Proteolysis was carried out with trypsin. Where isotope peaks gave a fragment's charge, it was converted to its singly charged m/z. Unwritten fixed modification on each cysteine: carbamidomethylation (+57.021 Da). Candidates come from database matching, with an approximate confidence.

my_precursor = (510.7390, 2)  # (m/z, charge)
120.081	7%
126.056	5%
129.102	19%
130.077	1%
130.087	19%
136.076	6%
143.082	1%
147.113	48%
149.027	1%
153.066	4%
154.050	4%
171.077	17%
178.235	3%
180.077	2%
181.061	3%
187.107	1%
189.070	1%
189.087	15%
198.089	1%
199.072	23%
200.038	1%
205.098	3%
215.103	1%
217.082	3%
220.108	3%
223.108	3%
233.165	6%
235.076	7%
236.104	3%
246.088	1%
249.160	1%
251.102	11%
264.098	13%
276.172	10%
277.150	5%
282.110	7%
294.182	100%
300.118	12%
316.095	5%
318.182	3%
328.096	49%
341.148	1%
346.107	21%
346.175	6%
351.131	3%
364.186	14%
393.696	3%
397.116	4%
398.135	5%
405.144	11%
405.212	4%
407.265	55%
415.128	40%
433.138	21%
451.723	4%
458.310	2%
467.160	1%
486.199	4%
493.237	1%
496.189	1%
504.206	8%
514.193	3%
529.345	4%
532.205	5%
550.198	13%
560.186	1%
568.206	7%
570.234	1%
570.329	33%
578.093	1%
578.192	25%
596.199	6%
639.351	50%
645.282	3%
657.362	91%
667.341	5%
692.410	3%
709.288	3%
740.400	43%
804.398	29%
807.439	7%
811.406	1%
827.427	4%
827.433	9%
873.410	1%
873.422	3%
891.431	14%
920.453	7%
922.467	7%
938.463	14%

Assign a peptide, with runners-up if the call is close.
* ESM[+15.9949]SYLFK, firm, 99%

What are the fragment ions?
y1	147.113
y2	294.182
y3	407.265
y4	570.329
y5	657.362
y6	804.398
y7	891.431
b2	217.082
y1-H2O	129.102
y1-NH3	130.087
y2-H2O	276.172
y5-H2O	639.351
y6-CH4SO	740.400
y6-H2O++	393.696
y7-CH4SO	827.433
y7-H2O	873.422
b2-H2O	199.072
b3-CH4SO	300.118
b3-H2O	346.107
b4-H2O	433.138
b5-H2O	596.199
b6-H2O	709.288
a2	189.087
int SY-CO	223.108
int SM[+15.9949]	235.076
int SY	251.102
int SYL-H2O	346.175
int SYL	364.186
F immonium	120.081
Y immonium	136.076

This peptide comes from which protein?
SFRICE_005562 (SFRICE_005562, A0A2H1VT34, Spodoptera frugiperda), residues 369 to 376 (shared; other genes: 2).

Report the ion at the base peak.
You are looking at y2 at m/z 294.182, which corresponds to the last 2 residues (FK), charge 1+.